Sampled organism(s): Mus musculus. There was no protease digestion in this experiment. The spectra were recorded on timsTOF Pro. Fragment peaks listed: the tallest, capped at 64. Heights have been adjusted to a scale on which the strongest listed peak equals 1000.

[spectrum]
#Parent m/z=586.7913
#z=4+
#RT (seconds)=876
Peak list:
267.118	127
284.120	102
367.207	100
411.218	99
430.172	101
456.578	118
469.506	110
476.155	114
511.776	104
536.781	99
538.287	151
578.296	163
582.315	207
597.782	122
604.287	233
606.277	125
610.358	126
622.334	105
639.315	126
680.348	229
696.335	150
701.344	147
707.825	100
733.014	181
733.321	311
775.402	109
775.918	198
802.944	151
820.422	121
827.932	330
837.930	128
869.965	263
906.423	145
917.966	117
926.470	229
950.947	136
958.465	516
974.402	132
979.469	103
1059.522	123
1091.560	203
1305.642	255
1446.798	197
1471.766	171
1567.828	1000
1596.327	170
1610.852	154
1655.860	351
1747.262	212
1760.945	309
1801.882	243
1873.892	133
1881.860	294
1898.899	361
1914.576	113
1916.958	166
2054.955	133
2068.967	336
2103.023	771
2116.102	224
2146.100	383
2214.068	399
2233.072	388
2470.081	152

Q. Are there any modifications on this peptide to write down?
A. Yes, it bears oxidation on M5.

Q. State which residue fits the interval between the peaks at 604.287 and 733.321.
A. The two peaks differ by 129.034; this matches glutamate (E), residue mass 129.043.

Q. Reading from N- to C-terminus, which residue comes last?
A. Glutamine (Q).

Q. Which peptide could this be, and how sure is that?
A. IEWNM[+15.9949]SPVGRVTPKEWRDQ
Estimated confidence: probable

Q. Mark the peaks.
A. y13+ at 1567.828 | y7+ at 958.465 | y16-NH3+ at 1898.899 | y14++ at 827.932 | y5+ at 733.321 | y15+ at 1801.882 | y4+ at 604.287 | y17+++ at 701.344 | y16+++ at 639.315 | y8+ at 1059.522 | y13-H2O++ at 775.402 | int EWN at 430.172

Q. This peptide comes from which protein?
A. Cytochrome c oxidase subunit 7B, mitochondrial (Cox7b, P56393), residues 62 to 80.

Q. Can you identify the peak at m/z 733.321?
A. At m/z 733.321 the ion is y5+, which denotes the last 5 residues (EWRDQ), charge 1+.

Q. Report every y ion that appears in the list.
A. y4, y5, y7, y8, y13, y14, y15, y16 and y17.

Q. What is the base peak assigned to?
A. Identity of m/z 1567.828: y13+ - the last 13 residues (PVGRVTPKEWRDQ), charge 1+.